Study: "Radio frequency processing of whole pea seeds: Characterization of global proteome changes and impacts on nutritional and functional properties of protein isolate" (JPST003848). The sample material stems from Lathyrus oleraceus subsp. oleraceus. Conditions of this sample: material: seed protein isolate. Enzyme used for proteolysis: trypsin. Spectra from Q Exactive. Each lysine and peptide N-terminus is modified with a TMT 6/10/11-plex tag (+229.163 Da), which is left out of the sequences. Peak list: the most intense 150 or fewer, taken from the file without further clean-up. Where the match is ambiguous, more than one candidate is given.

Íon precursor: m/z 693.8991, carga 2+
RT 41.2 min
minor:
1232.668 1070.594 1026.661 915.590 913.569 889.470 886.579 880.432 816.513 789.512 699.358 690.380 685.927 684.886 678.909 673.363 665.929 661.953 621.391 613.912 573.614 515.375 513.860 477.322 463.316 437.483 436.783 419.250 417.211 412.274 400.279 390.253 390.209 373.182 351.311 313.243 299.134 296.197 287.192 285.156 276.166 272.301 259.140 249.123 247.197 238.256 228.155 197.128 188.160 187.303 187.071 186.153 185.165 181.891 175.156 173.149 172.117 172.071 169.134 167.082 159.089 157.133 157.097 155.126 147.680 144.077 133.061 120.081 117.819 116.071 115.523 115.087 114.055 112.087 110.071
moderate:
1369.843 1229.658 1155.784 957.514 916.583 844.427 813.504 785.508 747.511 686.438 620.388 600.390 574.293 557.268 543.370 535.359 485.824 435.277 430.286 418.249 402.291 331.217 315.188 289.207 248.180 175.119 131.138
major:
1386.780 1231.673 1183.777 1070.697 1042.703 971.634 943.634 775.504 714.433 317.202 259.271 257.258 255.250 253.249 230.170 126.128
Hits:
- SLIGNVPSNTR - confident, 99%
Modified residues: only the fixed ones
Chemical formula: C56[13C]4H104N17[15N]O19
Precursor error: +0.5 ppm
Intensity explained: 29%
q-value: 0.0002
Precursor neutral mass: 1385.784 Da
Stretches of unproven order: P7-S8
Identified fragments:
175.12: y1
276.17: y2
390.21: y3
574.29: y5
673.36: y6
844.43: y8
957.51: y9
1070.59: y10
317.20: b1
430.29: b2
543.37: b3
600.39: b4
714.43: b5
813.50: b6
259.14: y2-17
373.18: y3-17
557.27: y5-17
412.27: b2-18
289.21: a1
402.29: a2
515.38: a3
686.44: a5
785.51: a6
684.89: prec-18(2+)
1386.78: prec
112.09: R-17 immonium
230.17: whole tag
126.13: reporter ion
131.14: reporter ion